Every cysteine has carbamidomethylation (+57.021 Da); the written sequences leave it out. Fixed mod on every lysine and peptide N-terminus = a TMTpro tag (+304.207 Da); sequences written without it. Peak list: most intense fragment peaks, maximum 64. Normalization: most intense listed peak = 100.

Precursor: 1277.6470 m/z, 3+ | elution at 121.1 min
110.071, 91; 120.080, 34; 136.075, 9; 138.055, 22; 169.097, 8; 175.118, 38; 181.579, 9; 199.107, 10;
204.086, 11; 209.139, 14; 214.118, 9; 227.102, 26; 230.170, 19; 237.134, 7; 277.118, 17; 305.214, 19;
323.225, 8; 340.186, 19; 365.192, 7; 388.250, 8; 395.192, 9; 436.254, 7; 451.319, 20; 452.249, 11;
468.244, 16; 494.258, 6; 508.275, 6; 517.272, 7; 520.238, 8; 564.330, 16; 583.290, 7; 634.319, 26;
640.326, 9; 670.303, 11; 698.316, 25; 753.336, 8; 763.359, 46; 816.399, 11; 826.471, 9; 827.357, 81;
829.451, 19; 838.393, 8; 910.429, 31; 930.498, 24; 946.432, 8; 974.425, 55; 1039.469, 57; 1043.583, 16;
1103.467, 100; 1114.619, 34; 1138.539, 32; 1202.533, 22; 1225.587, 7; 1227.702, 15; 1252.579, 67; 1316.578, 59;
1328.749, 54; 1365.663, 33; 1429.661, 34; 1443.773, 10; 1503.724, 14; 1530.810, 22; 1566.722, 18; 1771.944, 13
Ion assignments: {"y1": 175.118, "y4": 517.272, "y8": 829.451, "y9": 930.498, "y10": 1043.583, "y11": 1114.619, "y12": 1227.702, "y13": 1328.749, "y14": 1443.773, "y15": 1530.810, "y17": 1771.944, "b1": 436.254, "b2": 583.290, "b3": 698.316, "b4": 827.357, "b5": 974.425, "b6": 1103.467, "b7": 1202.533, "b8": 1316.578, "b9": 1429.661, "b10": 1566.722, "b3-CH4SO": 634.319, "b4-CH4SO": 763.359, "b5-CH4SO": 910.429, "b6-CH4SO": 1039.469, "b7-CH4SO": 1138.539, "b8-CH4SO": 1252.579, "b9-CH4SO": 1365.663, "a5": 946.432, "int(PA)": 169.097, "int(PE-CO)": 199.107, "int(HV-CO)": 209.139, "int(VN)": 214.118, "int(PE)": 227.102, "int(HV)": 237.134, "int(EF)": 277.118, "int(PEL)": 340.186, "int(NIH)": 365.192, "int(PAPE)": 395.192, "int(PELQ)": 468.244, "int(PAPEL)": 508.275, "int(PELQSD)": 670.303, "imm(H)": 110.071, "imm(F)": 120.080, "whole tag": 305.214}
Proposed sequence: MM[Oxidation]DEFEVNIHVPAPELQSDTIAITGLAANLDR
Confidence: 65%
Close rivals: M[Oxidation]MDEFEVNIHVPAPELQSDTIAITGLAANLDR (35%)
The fragments leave the site open.
Protein match: Vigilin (Hdlbp, Q8VDJ3); Taxon: Mus musculus; Precursor neutral mass: 3829.919 Da

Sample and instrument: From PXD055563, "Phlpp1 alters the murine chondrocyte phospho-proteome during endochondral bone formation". Sample organism: Mus musculus. Cleavage enzyme: trypsin. These spectra were measured on Orbitrap Fusion Lumos.